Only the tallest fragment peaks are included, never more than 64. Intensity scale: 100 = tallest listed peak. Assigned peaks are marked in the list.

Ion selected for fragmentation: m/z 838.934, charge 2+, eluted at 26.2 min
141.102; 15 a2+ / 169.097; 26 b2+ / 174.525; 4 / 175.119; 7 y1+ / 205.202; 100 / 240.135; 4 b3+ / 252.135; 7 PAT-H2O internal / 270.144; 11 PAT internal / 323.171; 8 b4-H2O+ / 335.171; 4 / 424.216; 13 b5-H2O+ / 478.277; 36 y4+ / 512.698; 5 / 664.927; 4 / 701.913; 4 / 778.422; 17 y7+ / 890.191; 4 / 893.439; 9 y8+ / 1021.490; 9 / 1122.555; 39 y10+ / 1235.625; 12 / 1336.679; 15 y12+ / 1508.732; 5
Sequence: APATTITQDGKDFGVR, 0.99
PTMs: none
Calculated mass: 1675.8529 Da
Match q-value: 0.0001
From protein: Glutaredoxin-like protein (PF0094, E7FHW3)
Position in protein: 79-94
Species: Pyrococcus furiosus
Order taken from the database: A1-P2, T5-I6, T7-Q8, G10-D12, F13-V15

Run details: The biological source of the sample is Pyrococcus furiosus. Conditions of this sample: material: His-tag affinity eluate from cell lysate; genotype: His-tagged rpoD (RNA polymerase subunit D); treatment: pulldown bait: His-tagged RNA polymerase; time: 12 hours growth; medium: half-strength SME with yeast extract, peptone, pyruvate; setting: 95 °C, anaerobic. Proteolysis: trypsin. Analysis was carried out on Q Exactive HF.